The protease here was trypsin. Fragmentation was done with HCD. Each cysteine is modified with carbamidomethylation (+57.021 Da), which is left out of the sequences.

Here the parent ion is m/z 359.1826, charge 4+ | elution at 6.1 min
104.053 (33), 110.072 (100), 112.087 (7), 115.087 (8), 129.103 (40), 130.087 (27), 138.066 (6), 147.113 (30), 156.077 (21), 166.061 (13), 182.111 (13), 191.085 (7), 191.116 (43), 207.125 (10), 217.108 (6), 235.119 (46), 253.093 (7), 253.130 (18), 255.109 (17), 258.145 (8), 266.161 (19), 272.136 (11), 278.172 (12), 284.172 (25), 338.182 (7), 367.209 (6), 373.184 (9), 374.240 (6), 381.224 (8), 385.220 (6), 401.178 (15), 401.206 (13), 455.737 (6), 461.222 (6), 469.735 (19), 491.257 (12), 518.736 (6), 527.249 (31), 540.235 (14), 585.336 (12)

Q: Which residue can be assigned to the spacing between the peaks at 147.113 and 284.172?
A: Observed 137.059, residue mass 137.059, matched to histidine (H).

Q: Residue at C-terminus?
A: It is lysine (K).

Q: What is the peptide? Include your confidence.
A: DREIMRHDPHK
Match probability: 99%
Alternatives: none in contention

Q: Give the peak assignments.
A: 147.113 is y1, 284.172 is y2, 381.224 is y3, 191.116 is y3 2+, 272.136 is b2, 401.178 is b3, 401.206 is b6 2+, 469.735 is b7 2+, 527.249 is b8 2+, 129.103 is y1-H2O, 130.087 is y1-NH3, 266.161 is y2-H2O, 255.109 is b2-NH3, 461.222 is b7-NH3 2+, 518.736 is b8-NH3 2+, 373.184 is a3, 207.125 is internal-PH-CO, 235.119 is internal-PH, 253.093 is internal-HD, 540.235 is internal-MRHD, 104.053 is Imm-M, 110.072 is Imm-H, 112.087 is Imm-R-NH3

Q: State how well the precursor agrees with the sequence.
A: Using the theoretical m/z of 359.1821, one obtains an error of +1.3 ppm.